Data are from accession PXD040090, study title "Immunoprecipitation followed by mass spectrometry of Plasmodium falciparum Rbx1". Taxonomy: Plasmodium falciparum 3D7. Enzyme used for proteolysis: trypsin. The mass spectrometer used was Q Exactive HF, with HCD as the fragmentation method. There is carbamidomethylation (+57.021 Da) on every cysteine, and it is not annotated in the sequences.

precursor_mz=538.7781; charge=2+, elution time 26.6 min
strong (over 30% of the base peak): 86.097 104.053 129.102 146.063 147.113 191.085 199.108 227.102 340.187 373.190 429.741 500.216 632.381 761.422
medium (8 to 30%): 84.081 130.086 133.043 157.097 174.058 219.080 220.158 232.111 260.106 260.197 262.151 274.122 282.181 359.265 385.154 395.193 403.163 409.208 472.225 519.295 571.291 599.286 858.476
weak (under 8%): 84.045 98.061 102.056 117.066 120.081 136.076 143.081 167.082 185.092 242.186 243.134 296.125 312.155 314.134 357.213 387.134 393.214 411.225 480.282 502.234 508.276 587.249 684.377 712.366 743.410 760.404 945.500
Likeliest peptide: MSPELCVLK
Estimated confidence: 0.99
Modified residues: only the fixed ones
Molecular formula: C46H81N11O14S2
Theoretical neutral mass: 1075.5406 Da
Error: +1.0 ppm
Matched intensity: 77%
Bonds covered: 8 of 8
From protein: phosphatidylinositol 3-kinase (PF3D7_0515300, Q8I3V5)
Position in protein: 2080-2088
Organism: Plasmodium falciparum
Measured neutral mass: 1075.542 Da
Residues whose order the peaks leave open: none
Explained peaks: 147.113: y1, 260.197: y2, 359.265: y3, 519.295: y4, 632.381: y5, 761.422: y6, 858.476: y7, 429.741: y7++, 945.500: y8, 219.080: b2, 129.102: y1-H2O, 130.086: y1-NH3, 242.186: y2-H2O, 743.410: y6-H2O, 191.085: a2, 157.097: int SP-CO, 167.082: int SP-H2O, 185.092: int SP, 199.108: int PE-CO, 227.102: int PE, 232.111: int CV-CO, 243.134: int EL, 260.106: int CV, 274.122: int LC, 296.125: int SPE-H2O, 314.134: int SPE, 340.187: int PEL, 373.190: int LCV, 385.154: int ELC-H2O, 403.163: int ELC, 500.216: int PELC, 502.234: int ELCV, 599.286: int PELCV, 712.366: int PELCVL, 84.045: imm E-H2O, 84.081: imm K-NH3, 86.097: imm L/I, 102.056: imm E, 104.053: imm M, 133.043: imm C(cam)